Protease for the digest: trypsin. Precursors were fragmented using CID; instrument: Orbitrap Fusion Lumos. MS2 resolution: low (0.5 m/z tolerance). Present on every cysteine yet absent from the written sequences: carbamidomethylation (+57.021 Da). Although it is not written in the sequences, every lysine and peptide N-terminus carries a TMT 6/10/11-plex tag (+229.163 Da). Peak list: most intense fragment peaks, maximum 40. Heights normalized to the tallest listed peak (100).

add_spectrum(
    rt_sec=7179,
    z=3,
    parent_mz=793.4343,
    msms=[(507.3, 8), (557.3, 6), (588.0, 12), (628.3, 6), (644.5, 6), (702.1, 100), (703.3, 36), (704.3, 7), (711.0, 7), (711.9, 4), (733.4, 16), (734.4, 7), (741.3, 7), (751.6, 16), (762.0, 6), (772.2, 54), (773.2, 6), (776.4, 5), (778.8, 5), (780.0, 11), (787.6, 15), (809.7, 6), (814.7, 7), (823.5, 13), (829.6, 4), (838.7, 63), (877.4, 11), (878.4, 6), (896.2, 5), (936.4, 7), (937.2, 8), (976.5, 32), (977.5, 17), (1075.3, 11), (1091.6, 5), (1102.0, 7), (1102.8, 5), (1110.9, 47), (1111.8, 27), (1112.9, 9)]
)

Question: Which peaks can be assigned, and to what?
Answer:
y2	507.3
y4	733.4
y6	877.4
y7	976.5
y8	1091.6
y12²⁺	838.7
y13²⁺	896.2
b5	703.3
b8²⁺	588.0
b9²⁺	644.5
b10²⁺	702.1
b11²⁺	751.6
b12²⁺	780.0
b13²⁺	823.5
b15²⁺	936.4
precursor-H2O³⁺	787.6
b5 iso1	704.3
y4 iso1	734.4
y6 iso1	878.4
y7 iso1	977.5

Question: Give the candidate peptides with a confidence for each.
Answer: GTAEDGGKLDVGSPEMK - 99%